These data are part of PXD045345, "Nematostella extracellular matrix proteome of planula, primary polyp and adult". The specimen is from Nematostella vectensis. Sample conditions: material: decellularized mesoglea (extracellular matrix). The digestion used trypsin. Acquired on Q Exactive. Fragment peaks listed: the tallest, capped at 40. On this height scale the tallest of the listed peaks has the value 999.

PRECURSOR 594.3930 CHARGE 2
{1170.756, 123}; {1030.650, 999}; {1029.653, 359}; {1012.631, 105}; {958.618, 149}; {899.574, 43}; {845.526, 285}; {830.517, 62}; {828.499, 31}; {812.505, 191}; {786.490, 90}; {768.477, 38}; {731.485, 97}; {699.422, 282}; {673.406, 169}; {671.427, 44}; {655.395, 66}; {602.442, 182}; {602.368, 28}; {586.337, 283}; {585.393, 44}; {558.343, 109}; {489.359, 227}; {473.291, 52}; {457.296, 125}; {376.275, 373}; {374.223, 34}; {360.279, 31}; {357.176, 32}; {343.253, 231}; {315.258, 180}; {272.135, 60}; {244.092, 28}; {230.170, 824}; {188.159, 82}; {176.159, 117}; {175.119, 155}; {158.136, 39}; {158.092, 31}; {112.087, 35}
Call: [+229.1629]-LGGELLK[+229.1629]
P(correct): 65%
Competing matches: [+229.1629]-GLGELLK[+229.1629] 10%
These differ by one swap of neighbours.
Measured neutral mass: 1186.771 Da
Peak labels, assuming the first: [(376.275, "y1"), (489.359, "y2"), (602.442, "y3"), (731.485, "y4"), (845.526, "y6"), (343.253, "b1"), (457.296, "b3"), (586.337, "b4"), (699.422, "b5"), (812.505, "b6"), (828.499, "y6-NH3"), (315.258, "a1"), (558.343, "a4"), (671.427, "a5"), (244.092, "GGE internal"), (357.176, "GGEL internal"), (230.170, "tag ion")]